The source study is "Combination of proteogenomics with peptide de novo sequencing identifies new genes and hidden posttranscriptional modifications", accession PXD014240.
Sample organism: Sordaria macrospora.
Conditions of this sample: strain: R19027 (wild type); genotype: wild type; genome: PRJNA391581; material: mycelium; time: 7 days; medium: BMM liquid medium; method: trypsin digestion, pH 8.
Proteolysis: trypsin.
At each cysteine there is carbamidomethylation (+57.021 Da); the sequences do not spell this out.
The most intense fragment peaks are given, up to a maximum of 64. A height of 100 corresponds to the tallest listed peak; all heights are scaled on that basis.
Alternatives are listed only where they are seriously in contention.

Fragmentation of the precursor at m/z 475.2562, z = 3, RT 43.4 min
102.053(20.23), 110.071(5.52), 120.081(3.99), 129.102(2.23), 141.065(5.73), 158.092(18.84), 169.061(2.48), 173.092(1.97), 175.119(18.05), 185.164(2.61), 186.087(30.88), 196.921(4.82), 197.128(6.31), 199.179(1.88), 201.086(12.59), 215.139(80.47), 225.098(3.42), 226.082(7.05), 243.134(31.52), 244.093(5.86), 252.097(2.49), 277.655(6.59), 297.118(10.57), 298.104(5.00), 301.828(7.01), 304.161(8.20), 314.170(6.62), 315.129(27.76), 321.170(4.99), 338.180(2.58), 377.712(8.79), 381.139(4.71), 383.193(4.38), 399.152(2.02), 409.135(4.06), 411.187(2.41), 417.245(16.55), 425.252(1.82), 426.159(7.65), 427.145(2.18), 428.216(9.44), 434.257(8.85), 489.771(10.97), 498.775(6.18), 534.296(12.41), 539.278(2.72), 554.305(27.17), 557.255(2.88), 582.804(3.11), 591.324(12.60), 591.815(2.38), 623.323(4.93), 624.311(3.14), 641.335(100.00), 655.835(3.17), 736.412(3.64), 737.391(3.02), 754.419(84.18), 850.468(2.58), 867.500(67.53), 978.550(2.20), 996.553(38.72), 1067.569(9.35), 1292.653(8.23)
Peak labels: 175.119 y1, 304.161 y2, 417.245 y3, 554.305 y4, 277.655 y4(2+), 641.335 y5, 321.170 y5(2+), 754.419 y6, 377.712 y6(2+), 867.500 y7, 434.257 y7(2+), 996.553 y8, 498.775 y8(2+), 1067.569 y9, 534.296 y9(2+), 591.324 y10(2+), 655.835 y11(2+), 243.134 b2, 428.216 b4, 557.255 b5, 158.092 y1-NH3, 623.323 y5-H2O, 624.311 y5-NH3, 736.412 y6-H2O, 737.391 y6-NH3, 850.468 y7-NH3, 425.252 y7-H2O(2+), 978.550 y8-H2O, 489.771 y8-H2O(2+), 582.804 y10-NH3(2+), 1292.653 y11-H2O, 411.187 b4-NH3, 215.139 a2, 173.092 int AE-CO, 186.087 int NA, 201.086 int AE, 225.098 int SH, 226.082 int EN-H2O, 244.093 int EN, 297.118 int ENA-H2O, 314.170 int AEL, 315.129 int ENA, 338.180 int LSH, 110.071 imm H
What it could be:
1) LENAELLSHLER	almost certain
Calculated mass: 1422.7467 Da
Explained intensity: 89%
Bond coverage: 11 of 11
Protein match: Spindle assembly checkpoint component MAD1 (SMACR_01182, A0A8S8ZX44)
Residues: 648-659
Taxon: Sordaria macrospora
Measured neutral mass: 1422.747 Da
Residues the ladder does not order: none